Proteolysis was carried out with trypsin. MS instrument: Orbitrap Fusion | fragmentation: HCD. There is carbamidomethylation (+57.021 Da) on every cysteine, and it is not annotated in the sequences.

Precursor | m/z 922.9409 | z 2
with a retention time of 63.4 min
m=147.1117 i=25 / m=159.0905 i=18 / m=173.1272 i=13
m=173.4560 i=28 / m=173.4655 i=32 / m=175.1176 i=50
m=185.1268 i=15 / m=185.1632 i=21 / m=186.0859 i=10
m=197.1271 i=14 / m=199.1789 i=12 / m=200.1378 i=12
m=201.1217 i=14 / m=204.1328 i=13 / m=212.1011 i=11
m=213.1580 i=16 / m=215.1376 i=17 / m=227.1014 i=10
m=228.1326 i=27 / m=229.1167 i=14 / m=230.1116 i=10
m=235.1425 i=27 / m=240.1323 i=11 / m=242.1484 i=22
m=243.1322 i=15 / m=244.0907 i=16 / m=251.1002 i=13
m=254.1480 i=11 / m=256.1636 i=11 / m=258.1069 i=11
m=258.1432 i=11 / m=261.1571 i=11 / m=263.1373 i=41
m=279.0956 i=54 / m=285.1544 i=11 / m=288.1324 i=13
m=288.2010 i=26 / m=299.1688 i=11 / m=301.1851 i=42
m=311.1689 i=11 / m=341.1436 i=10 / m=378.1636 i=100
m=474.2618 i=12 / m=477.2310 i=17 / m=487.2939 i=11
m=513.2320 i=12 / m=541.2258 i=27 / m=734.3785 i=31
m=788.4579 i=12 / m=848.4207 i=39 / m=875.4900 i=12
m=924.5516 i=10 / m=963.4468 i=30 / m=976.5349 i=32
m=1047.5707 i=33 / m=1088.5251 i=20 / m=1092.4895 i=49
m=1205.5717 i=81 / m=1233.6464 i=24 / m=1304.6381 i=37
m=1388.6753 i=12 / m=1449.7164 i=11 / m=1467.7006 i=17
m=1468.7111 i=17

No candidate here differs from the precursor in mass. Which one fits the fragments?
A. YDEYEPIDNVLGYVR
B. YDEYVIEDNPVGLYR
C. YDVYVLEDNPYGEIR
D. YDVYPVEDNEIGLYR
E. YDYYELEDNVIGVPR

Answer: C

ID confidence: 0.99
Peak labels:
* 378.1636 = b3
* 1205.5717 = y10
* 279.0956 = b2
* 175.1176 = y1
* 1092.4895 = y9
* 263.1373 = int. VY
* 848.4207 = y7
* 1304.6381 = y11
* 734.3785 = y6
* 963.4468 = y8
* 541.2258 = b4
* 235.1425 = int. VY-CO
* 288.2010 = y2
* 185.1632 = int. VL-CO
* 1468.7111 = y12 iso1
* 477.2310 = int. DVYV
* 1467.7006 = y12
* 215.1376 = int. LE-CO
* 213.1580 = int. VL
* 243.1322 = int. LE
* 251.1002 = a2
* 474.2618 = y4
* 513.2320 = a4
* 212.1011 = int. NP